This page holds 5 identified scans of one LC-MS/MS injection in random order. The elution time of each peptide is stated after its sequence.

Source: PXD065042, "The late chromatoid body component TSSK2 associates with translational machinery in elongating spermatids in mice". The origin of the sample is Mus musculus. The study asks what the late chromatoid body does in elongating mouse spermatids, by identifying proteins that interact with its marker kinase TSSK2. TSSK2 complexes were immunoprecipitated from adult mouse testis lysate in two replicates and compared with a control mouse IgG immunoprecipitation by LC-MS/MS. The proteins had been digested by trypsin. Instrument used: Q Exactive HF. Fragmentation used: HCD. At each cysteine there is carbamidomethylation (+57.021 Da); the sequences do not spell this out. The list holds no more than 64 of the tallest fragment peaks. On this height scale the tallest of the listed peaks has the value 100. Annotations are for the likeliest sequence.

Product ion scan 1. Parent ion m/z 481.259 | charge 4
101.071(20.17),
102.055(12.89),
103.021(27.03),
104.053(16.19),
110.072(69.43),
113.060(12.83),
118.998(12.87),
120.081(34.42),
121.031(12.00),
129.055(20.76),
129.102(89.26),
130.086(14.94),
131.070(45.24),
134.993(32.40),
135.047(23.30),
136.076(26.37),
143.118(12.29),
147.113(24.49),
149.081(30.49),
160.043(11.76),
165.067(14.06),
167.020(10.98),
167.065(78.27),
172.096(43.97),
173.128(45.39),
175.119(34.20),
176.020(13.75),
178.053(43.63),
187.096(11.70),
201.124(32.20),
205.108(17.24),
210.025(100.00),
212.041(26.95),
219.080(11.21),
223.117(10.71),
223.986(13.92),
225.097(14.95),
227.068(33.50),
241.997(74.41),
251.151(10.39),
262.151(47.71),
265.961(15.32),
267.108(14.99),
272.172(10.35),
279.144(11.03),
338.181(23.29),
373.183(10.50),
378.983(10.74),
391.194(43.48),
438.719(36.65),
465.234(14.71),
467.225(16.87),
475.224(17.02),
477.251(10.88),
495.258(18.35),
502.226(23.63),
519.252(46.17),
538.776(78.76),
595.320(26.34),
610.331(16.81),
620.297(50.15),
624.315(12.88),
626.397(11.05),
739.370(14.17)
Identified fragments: [(175.119, "y1+"), (262.151, "y2+"), (391.194, "y3+"), (519.252, "y4+"), (620.297, "y5+"), (201.124, "b2+"), (338.181, "b3+"), (467.225, "b4+"), (538.776, "b9++"), (595.320, "b10++"), (373.183, "y3-H2O+"), (187.096, "y3-H2O++"), (502.226, "y4-NH3+"), (173.128, "a2+"), (610.331, "int(PRQDI)"), (101.071, "Q immonium"), (102.055, "E immonium"), (110.072, "H immonium")]
Possible identities:
* SIHEIPRQDILTQESR (prob. 99%)
Elution time: 17.3 minutes

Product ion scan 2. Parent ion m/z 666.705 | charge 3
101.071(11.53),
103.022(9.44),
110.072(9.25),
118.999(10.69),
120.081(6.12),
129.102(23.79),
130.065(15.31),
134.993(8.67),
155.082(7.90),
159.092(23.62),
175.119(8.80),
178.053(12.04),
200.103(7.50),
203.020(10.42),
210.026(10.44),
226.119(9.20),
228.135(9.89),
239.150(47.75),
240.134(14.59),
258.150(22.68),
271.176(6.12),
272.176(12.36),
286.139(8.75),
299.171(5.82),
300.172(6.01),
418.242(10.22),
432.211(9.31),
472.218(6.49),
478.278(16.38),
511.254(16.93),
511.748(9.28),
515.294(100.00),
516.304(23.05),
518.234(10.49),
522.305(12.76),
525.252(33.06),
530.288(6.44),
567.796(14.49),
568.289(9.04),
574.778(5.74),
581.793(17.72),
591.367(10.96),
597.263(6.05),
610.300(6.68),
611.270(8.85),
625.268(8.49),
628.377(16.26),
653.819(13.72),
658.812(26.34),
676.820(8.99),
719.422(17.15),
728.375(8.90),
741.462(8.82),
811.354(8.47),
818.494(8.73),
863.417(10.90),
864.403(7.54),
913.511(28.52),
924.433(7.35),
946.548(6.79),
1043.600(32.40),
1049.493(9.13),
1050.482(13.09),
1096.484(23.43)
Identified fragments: [(175.119, "y1+"), (478.278, "y4+"), (591.367, "y5+"), (719.422, "y6+"), (818.494, "y7+"), (946.548, "y9+"), (1043.600, "y10+"), (522.305, "y10++"), (200.103, "b3+"), (299.171, "b4+"), (728.375, "b8+"), (101.071, "a2+"), (271.176, "a4+"), (120.081, "F immonium")]
Possible identities:
* AGAVQLGMVQPGAVQLGVFR (prob. 99%)
Elution time: 32.6 minutes

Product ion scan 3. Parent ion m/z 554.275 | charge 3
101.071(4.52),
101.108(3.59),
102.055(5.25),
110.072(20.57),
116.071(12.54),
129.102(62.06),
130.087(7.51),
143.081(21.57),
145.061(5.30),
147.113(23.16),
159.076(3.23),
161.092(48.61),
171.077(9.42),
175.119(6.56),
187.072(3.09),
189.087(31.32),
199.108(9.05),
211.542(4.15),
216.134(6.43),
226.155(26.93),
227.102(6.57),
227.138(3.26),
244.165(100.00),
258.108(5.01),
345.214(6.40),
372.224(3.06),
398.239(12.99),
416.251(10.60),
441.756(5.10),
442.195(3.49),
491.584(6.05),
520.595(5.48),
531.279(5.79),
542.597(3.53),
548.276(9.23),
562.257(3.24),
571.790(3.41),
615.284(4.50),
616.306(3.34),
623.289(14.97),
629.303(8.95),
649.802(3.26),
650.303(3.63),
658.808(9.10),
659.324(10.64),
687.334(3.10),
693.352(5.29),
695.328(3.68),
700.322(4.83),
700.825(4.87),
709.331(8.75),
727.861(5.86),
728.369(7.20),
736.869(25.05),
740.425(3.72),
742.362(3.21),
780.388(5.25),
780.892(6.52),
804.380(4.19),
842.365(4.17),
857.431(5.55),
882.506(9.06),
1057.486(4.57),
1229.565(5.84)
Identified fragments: [(147.113, "y1+"), (244.165, "y2+"), (345.214, "y3+"), (416.251, "y4+"), (531.279, "y5+"), (857.431, "y8+"), (571.790, "y10++"), (629.303, "y11++"), (693.352, "y12++"), (736.869, "y13++"), (491.584, "y13+++"), (780.388, "y14++"), (520.595, "y14+++"), (189.087, "b2+"), (804.380, "b7+"), (623.289, "b11++"), (658.808, "b12++"), (709.331, "b13++"), (129.102, "y1-H2O+"), (130.087, "y1-NH3+"), (226.155, "y2-H2O+"), (227.138, "y2-NH3+"), (398.239, "y4-H2O+"), (742.362, "y7-H2O+"), (727.861, "y13-H2O++"), (728.369, "y13-NH3++"), (171.077, "b2-H2O+"), (258.108, "b3-H2O+"), (649.802, "b12-H2O++"), (650.303, "b12-NH3++"), (700.322, "b13-H2O++"), (700.825, "b13-NH3++"), (161.092, "a2+"), (548.276, "precursor-H2O+++"), (159.076, "int(DA-CO)"), (187.072, "int(DA)"), (199.108, "int(PT)"), (216.134, "int(SK)"), (227.102, "int(EP)"), (442.195, "int(PTQD)"), (101.071, "Q immonium"), (101.108, "K immonium"), (102.055, "E immonium"), (780.892, "y14++ M+1")]
Possible identities:
* TSSKDREPTQDATPK (prob. 99%)
Elution time: 5.8 minutes

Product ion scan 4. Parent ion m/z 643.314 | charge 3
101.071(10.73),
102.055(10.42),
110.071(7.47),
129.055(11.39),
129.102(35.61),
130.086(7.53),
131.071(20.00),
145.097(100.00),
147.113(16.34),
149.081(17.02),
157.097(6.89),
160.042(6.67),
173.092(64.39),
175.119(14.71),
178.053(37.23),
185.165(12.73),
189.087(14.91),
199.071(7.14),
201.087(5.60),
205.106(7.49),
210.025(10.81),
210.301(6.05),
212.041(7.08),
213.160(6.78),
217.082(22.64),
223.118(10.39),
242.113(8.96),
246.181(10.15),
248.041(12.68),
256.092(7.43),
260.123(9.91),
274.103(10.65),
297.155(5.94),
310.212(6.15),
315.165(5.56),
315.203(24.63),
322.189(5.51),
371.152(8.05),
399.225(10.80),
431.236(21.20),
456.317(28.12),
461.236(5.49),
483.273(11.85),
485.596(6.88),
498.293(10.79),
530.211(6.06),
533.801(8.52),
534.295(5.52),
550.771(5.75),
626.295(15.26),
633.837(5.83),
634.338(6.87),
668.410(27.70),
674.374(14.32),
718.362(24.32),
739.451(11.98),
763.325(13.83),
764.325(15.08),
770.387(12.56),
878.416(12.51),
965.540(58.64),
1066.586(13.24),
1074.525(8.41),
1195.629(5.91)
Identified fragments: [(147.113, "y1+"), (315.203, "y3+"), (668.410, "y6+"), (739.451, "y7+"), (965.540, "y9+"), (483.273, "y9++"), (1066.586, "y10+"), (533.801, "y10++"), (1195.629, "y11+"), (633.837, "y12++"), (770.387, "y15++"), (878.416, "y17++"), (173.092, "b2+"), (260.123, "b3+"), (129.102, "y1-H2O+"), (130.086, "y1-NH3+"), (242.113, "b3-H2O+"), (371.152, "b4-H2O+"), (145.097, "a2+"), (189.087, "int(SE-CO)"), (199.071, "int(SE-H2O)"), (201.087, "int(EA)"), (217.082, "int(SE)"), (256.092, "int(SEG-H2O)"), (274.103, "int(SEG)"), (297.155, "int(QPA)"), (101.071, "Q immonium"), (102.055, "E immonium"), (634.338, "y12++ M+1")]
Possible identities:
* TASEGSEAETPEAPKQPAK (prob. 99%)
Elution time: 8.6 minutes

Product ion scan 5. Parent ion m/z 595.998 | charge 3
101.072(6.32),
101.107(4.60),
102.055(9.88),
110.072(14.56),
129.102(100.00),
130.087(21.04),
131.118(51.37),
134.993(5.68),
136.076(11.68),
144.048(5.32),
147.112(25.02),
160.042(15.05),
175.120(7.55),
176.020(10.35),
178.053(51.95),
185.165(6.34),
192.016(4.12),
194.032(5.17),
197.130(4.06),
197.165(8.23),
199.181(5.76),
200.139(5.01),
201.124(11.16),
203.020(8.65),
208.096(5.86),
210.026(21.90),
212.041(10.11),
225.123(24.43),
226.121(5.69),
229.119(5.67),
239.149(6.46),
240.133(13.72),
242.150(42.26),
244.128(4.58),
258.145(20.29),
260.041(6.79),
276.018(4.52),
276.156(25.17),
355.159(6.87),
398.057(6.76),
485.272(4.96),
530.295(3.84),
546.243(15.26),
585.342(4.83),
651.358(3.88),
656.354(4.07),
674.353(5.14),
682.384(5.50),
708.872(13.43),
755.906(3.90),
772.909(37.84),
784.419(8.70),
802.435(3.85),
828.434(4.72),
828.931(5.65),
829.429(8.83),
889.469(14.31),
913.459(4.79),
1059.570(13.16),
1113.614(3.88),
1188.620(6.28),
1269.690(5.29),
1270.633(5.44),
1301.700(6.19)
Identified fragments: [(147.112, "y1+"), (276.156, "y2+"), (802.435, "y6+"), (889.469, "y7+"), (1059.570, "y9+"), (530.295, "y9++"), (1188.620, "y10+"), (1301.700, "y11+"), (651.358, "y11++"), (708.872, "y12++"), (772.909, "y13++"), (242.150, "b2+"), (485.272, "b4+"), (784.419, "b7+"), (755.906, "b13++"), (129.102, "y1-H2O+"), (130.087, "y1-NH3+"), (258.145, "y2-H2O+"), (828.434, "y14-NH3++"), (225.123, "b2-NH3+"), (682.384, "b12-H2O++"), (101.072, "Q immonium"), (101.107, "K immonium"), (102.055, "E immonium"), (828.931, "y14-NH3++ M+1"), (829.429, "y14-NH3++ M+2")]
Possible identities:
* LQKDLEGLSQRLEEK (prob. 99%)
Elution time: 20.1 minutes